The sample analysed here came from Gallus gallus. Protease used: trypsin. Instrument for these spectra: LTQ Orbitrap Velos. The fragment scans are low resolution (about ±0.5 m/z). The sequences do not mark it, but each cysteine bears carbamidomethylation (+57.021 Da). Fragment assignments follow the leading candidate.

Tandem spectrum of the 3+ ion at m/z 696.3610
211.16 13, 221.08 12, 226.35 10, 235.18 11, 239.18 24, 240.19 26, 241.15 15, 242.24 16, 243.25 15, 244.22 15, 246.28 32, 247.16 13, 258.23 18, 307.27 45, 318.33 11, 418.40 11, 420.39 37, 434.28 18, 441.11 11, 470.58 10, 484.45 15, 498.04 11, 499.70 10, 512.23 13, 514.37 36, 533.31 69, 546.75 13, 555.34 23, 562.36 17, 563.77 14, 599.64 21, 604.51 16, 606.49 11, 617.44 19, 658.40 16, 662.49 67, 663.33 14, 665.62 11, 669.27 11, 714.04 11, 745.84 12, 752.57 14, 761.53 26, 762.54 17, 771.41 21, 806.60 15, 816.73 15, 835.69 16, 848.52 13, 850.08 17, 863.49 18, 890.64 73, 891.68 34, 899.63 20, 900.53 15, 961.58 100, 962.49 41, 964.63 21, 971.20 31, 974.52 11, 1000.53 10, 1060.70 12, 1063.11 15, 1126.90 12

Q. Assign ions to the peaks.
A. 307.27 [y2 +CK] | 420.39 [y3 +L] | 533.31 [y4 +L] | 662.49 [y5 +E] | 761.53 [y6 +V] | 890.64 [y7 +E] | 961.58 [y8 +A] | 1060.70 [y9 +V] | 658.40 [b6] | 771.41 [b7 +L] | 899.63 [b8 +Q] | 514.37 [b9++ +Q] | 599.64 [b11++ +VA] | 971.20 [b17++] | 663.33 [y5 13C] | 891.68 [y7 13C] | 900.53 [b8 13C] | 962.49 [y8 13C]

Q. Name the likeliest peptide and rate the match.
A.
1) SPKDETLQQVAEVELLCK, probability 0.99

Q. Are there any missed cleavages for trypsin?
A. Missed cleavage count: 1; located after K3.